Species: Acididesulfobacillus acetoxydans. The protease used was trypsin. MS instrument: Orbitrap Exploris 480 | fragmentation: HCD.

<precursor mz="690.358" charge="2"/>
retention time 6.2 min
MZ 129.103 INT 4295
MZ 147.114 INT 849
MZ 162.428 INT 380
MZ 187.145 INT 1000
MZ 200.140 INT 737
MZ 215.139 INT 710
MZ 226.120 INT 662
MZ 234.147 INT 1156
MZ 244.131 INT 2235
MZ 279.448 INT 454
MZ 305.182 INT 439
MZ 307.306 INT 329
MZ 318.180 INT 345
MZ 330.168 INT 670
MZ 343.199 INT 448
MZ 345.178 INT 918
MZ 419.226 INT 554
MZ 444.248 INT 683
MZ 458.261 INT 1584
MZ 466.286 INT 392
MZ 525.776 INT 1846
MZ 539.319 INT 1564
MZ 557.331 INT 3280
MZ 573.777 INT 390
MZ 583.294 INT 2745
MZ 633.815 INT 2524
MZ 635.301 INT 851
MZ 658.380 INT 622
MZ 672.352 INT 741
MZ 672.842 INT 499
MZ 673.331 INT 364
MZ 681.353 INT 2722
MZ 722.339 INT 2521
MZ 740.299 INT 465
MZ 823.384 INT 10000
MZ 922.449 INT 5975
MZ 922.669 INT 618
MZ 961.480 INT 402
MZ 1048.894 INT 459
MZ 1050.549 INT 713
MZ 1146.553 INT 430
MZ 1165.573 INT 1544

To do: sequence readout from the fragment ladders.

The precursor ion (m/z 690.358, charge 2+) has a neutral mass of 1378.701 Da.

y series, C-terminal residue first, counted from water plus a proton (19.018):
y1 147.114: +128.096 = K
y2 234.147: +87.033 = S
y3 305.182: +71.035 = A
y4 419.226: +114.044 = N
y6 635.301: +216.075 = a gap that could be C + L/I, or D + T, or E + S
y7 722.339: +87.038 = S
y8 823.384: +101.045 = T
y9 922.449: +99.065 = V
y10 1050.549: +128.100 = K
y11 1165.573: +115.024 = D
Subtracting the last y ion from MH+: 214.14 = a gap that could be L/I + T

b series read N-terminus first; origin at a proton (1.007):
b2 215.139: +214.132 = a gap that could be L/I + T
b3 330.168: +115.029 = D
b4 458.261: +128.093 = K
b5 557.331: +99.070 = V
b6 658.380: +101.049 = T
b ion 961.480: +303.100 = an unread stretch
b ion 1146.553: +185.073 = a gap that could be A + N, or G + Q
MH+ - H2O - last b ion: 215.15 = a gap that could be K + S

Partial sequence: {214.132}DKVTS{216.075}NASK.

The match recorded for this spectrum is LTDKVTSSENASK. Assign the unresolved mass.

LT weighs 214.132, for the gap of 214.132.
SE weighs 216.075, for the gap of 216.075.
Peptide mass: 1378.694 Da (calculated).

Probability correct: 99%
Annotation: 129.103 y1-18 | 147.114 y1 | 187.145 a2 | 215.139 b2 | 234.147 y2 | 244.131 DK internal | 305.182 y3 | 330.168 b3 | 343.199 DKV internal | 345.178 TDK internal | 419.226 y4 | 444.248 TDKV internal | 458.261 b4 | 525.776 y10^2 | 539.319 b5-18 | 557.331 b5 | 573.777 b11^2 | 583.294 y11^2 | 633.815 y12^2 | 635.301 y6 | 658.380 b6 | 681.353 p-18^2 | 722.339 y7 | 823.384 y8 | 922.449 y9 | 961.480 b9 | 1050.549 y10 | 1146.553 b11 | 1165.573 y11